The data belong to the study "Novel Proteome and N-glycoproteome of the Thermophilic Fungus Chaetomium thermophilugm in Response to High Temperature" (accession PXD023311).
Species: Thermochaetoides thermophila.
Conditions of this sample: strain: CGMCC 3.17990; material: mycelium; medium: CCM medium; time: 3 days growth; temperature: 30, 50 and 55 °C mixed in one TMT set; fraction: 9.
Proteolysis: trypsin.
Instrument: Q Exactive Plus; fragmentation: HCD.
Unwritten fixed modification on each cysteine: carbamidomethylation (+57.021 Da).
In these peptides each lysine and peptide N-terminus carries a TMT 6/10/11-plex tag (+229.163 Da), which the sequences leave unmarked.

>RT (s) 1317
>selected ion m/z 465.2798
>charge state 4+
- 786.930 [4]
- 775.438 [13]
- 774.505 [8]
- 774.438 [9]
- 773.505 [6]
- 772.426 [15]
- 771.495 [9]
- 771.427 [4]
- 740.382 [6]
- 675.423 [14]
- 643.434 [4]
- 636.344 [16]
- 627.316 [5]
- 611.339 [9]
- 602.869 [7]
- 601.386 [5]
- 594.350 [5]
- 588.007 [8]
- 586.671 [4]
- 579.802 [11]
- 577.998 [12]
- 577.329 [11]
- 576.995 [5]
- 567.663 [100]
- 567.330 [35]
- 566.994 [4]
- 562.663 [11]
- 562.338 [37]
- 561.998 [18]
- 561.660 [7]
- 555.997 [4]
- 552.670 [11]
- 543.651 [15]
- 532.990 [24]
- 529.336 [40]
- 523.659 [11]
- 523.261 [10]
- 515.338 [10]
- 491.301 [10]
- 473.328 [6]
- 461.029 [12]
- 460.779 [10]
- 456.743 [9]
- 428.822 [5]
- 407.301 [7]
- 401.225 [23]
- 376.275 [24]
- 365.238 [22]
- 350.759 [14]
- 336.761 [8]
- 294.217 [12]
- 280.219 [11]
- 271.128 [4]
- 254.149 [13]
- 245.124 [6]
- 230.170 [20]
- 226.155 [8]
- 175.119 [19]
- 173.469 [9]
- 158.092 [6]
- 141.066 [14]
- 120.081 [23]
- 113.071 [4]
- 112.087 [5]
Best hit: not identified